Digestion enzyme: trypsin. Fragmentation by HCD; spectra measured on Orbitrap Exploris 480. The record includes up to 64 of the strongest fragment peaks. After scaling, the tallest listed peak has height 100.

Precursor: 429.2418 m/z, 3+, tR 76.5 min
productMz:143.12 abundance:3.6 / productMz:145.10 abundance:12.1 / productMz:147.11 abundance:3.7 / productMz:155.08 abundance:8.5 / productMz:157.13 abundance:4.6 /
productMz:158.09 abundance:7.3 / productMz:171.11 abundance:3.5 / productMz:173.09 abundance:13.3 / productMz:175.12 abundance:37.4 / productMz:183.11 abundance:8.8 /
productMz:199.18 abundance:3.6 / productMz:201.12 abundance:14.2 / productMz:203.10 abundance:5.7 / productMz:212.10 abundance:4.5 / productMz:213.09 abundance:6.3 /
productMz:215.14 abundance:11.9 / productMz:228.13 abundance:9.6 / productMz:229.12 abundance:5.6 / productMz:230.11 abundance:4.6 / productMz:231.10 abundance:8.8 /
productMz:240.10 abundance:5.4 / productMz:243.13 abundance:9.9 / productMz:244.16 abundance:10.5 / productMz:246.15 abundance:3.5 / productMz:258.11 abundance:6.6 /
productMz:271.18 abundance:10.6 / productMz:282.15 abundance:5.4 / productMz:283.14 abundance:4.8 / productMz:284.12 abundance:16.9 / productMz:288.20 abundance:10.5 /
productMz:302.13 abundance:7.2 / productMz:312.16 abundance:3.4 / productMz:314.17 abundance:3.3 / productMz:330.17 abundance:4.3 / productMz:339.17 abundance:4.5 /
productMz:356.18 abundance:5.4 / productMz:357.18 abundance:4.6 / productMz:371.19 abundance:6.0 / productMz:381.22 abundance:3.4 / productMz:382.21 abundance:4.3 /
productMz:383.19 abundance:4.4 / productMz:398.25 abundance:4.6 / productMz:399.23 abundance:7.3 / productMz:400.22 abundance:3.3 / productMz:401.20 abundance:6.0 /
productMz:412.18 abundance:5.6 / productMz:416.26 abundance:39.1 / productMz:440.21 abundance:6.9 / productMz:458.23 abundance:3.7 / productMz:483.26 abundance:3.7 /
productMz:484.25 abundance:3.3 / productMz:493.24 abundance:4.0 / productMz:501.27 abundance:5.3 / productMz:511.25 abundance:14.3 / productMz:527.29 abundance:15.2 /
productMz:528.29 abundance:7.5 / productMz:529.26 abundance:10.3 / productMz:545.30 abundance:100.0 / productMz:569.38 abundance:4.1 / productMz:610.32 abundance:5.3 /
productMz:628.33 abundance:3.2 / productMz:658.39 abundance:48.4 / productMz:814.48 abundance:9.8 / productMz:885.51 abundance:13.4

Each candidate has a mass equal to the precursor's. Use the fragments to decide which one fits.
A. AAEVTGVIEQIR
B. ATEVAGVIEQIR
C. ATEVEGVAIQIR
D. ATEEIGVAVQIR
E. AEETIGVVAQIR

B
Match counts for b and y ions: 9 for A, 12 for B, 7 for C, 5 for D and 3 for E.

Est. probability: 0.99
Fragment ions:
y4 545.30
y5 658.39
y3 416.26
y1 175.12
b3-H2O 284.12
y4-H2O 527.29
b6-H2O 511.25
internal-EV-CO 201.12
y8 885.51
b2 173.09
a2 145.10
internal-IE-CO 215.14
y2-NH3 271.18
y2 288.20
b6 529.26
internal-IE 243.13
y7 814.48
internal-VAG 228.13
internal-TE 231.10
b2-H2O 155.08
y1-NH3 158.09
y3-NH3 399.23
b3 302.13
internal-EQ 258.11
internal-TE-H2O 213.09
b4 401.20
internal-IEQ 371.19
internal-TE-CO 203.10
internal-EV 229.12
internal-EQ-H2O 240.10
a6 501.27
b7-H2O 610.32
internal-EVAG 357.18
y3-H2O 398.25
internal-EQ-CO 230.11
b4-H2O 383.19
internal-TEV 330.17
internal-VA-CO 143.12
internal-VA 171.11
internal-TEV-H2O 312.16
b7 628.33